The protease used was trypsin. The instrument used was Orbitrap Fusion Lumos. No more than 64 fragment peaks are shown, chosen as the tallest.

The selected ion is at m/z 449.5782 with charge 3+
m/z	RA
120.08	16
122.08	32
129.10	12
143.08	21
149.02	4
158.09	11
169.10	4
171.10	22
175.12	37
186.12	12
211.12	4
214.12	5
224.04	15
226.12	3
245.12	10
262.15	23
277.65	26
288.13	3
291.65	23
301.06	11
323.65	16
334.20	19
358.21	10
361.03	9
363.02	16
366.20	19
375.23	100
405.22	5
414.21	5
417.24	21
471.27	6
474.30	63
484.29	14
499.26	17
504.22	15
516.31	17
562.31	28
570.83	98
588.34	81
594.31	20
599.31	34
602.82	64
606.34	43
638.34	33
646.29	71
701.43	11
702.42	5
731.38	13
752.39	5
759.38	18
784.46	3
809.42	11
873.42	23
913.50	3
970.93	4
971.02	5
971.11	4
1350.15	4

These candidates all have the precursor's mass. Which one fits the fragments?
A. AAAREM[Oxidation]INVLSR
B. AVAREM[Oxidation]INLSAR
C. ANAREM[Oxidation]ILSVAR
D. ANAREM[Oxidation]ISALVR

It's A: AAAREM[Oxidation]INVLSR. Series b and y, matched ions: 15 for A, 2 for B, 2 for C and 2 for D.

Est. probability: 99%
Peaks accounted for:
m/z 143.08: b2
m/z 158.09: y1-NH3
m/z 175.12: y1
m/z 186.12: a3
m/z 214.12: b3
m/z 245.12: y2-NH3
m/z 262.15: y2
m/z 323.65: b6 2+
m/z 358.21: y3-NH3
m/z 375.23: y3
m/z 471.27: a5
m/z 474.30: y4
m/z 499.26: b5
m/z 504.22: internal-AREM[Oxidation]
m/z 570.83: y10-CH4SO 2+
m/z 588.34: y5
m/z 594.31: y10-NH3 2+
m/z 602.82: y10 2+
m/z 606.34: y11-CH4SO 2+
m/z 638.34: y11 2+
m/z 646.29: b6
m/z 701.43: y6
m/z 731.38: a7
m/z 759.38: b7
m/z 784.46: y7-CH4SO
m/z 809.42: b8-CH4SO
m/z 873.42: b8
m/z 913.50: y8-CH4SO